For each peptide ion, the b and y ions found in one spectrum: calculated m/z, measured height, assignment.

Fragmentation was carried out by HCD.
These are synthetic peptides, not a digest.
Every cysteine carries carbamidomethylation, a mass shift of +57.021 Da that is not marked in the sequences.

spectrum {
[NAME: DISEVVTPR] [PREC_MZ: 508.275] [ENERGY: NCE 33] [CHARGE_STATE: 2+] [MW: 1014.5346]
          m/z abundance (%)         label
-----------------------------------------
     175.1190            40            y1
     229.1183            25            b2
     272.1717            11            y2
     316.1503            10            b3
     373.2194            17            y3
     445.1929             5            b4
     472.2878            36            y4
     571.3562            39            y5
     700.3988            20            y6
     787.4308           100            y7
}

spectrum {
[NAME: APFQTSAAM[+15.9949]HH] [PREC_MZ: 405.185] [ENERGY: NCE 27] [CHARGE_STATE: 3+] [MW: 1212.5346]
          m/z abundance (%)         label
-----------------------------------------
     156.0768            48            y1
     169.0972            29            b2
     220.5892             4          y3++
     256.1077            28          y4++
     291.6263            23          y5++
     293.1357            34            y2
     316.1656             9            b3
     335.1423            12          y6++
     385.6661            12          y7++
     440.1711            47            y3
     444.2242            13            b4
     449.6954            11          y8++
     511.2082           100            y4
     523.2296            32          y9++
     545.2719            15            b5
     571.7560            25         y10++
     582.2453            81            y5
     632.3038            16            b6
     669.2773            41            y6
     703.3409            11            b7
     770.3250            69            y7
     898.3836             6            y8
    1045.4520             4            y9
}

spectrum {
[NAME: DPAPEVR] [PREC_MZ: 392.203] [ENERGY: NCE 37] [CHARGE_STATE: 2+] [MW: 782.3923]
          m/z abundance (%)         label
-----------------------------------------
     175.1190            37            y1
     213.0870            40            b2
     250.6450            18          y4++
     274.1874            41            y2
     284.1241             9            b3
     286.1635             1          y5++
     334.6899             1          y6++
     403.2299            19            y3
     500.2827           100            y4
     571.3198            35            y5
     668.3726             2            y6
}

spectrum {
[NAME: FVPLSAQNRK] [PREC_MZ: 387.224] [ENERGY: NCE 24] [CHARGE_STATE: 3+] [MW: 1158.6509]
          m/z abundance (%)         label
-----------------------------------------
     147.1128             1            y1
     247.1441            10            b2
     273.1613             1          y4++
     303.2139             1            y2
     308.6799             1          y5++
     352.1959             9          y6++
     408.7379            10          y7++
     417.2568             2            y3
     457.2643           100          y8++
     506.7986             2          y9++
     545.3154             3            y4
     616.3525             4            y5
     703.3846            30            y6
     816.4686             7            y7
}

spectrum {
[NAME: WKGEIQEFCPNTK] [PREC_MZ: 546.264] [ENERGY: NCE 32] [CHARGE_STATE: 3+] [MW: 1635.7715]
          m/z abundance (%)         label
-----------------------------------------
     147.1128            21            y1
     248.1605             9            y2
     307.6685             4          b5++
     310.1471             7          y5++
     315.1815             3            b2
     362.2034            12            y3
     371.6978             3          b6++
     383.6812             4          y6++
     436.2191             3          b7++
     459.2562           100            y4
     501.2456            17            b4
     614.3297            14            b5
     619.2868            43            y5
     742.3882             7            b6
     766.3552            37            y6
     895.3978            33            y7
    1018.4993             5            b8
}

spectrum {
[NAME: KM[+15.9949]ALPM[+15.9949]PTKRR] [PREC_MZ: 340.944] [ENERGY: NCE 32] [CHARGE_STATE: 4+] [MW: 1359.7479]
          m/z abundance (%)         label
-----------------------------------------
     175.1190            48            y1
     276.1376            10            b2
     280.6850             8          y4++
     301.1727             5         y7+++
     329.2114           100          y5++
     347.1747            29            b3
     402.7291            11          y6++
     451.2555            11          y7++
     460.2588            52            b4
     560.3627            10            y4
     657.4155            16            y5
}

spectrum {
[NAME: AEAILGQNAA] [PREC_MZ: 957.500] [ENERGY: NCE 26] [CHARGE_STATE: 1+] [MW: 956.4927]
          m/z abundance (%)         label
-----------------------------------------
     201.0870            12            b2
     272.1241            51            b3
     275.1350            20            y3
     385.2082           100            b4
     403.1936            19            y4
     460.2150            31            y5
     498.2922            40            b5
     555.3137            18            b6
     573.2991            68            y6
     683.3723            33            b7
     686.3832            13            y7
     757.4203            11            y8
     797.4152            31            b8
     868.4523            63            b9
}

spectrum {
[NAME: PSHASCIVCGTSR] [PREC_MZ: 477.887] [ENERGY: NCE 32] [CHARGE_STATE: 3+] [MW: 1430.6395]
          m/z abundance (%)         label
-----------------------------------------
     175.1190             4            y1
     185.0921             1            b2
     197.0977             1          b4++
     240.6137             1          b5++
     262.1510             2            y2
     290.6290            10          y5++
     320.6290            17          b6++
     322.1510             2            b3
     340.1632             3          y6++
     377.1711             7          b7++
     393.1881             5            b4
     420.2201            34            y4
     426.7053             1          b8++
     480.2201             5            b5
     520.2366             1          y9++
     580.2508           100            y5
     640.2508            36            b6
     679.3192            30            y6
     753.3348            25            b7
     792.4033             2            y7
     852.4033             5            b8
}

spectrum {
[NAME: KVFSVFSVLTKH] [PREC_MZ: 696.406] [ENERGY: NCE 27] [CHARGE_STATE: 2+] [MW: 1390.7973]
          m/z abundance (%)         label
-----------------------------------------
     156.0768           100            y1
     228.1707            11            b2
     284.1717             8            y2
     375.2391             9            b3
     385.2194            11            y3
     462.2711             3            b4
     498.3035             8            y4
     561.3395            15            b5
     582.8242            20         y10++
     597.3719             4            y5
     632.3585            15         y11++
     684.4039            11            y6
     708.4079             7            b6
     795.4399             6            b7
     831.4723            29            y7
     894.5084            15            b8
     930.5407             8            y8
    1007.5924            12            b9
    1017.5728            16            y9
    1108.6401            15           b10
    1164.6411            35           y10
    1236.7351            24           b11
    1263.7096             7           y11
}

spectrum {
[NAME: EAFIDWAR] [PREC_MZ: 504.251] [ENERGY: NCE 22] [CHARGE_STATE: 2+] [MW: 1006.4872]
          m/z abundance (%)         label
-----------------------------------------
     175.1190             4            y1
     201.0870            15            b2
     246.1561            13            y2
     330.6768             7          y5++
     348.1554            10            b3
     404.2110            21          y6++
     432.2354            23            y3
     439.7296             1          y7++
     461.2395             2            b4
     547.2623           100            y4
     576.2664             1            b5
     660.3464            37            y5
     807.4148            26            y6
     878.4519             2            y7
}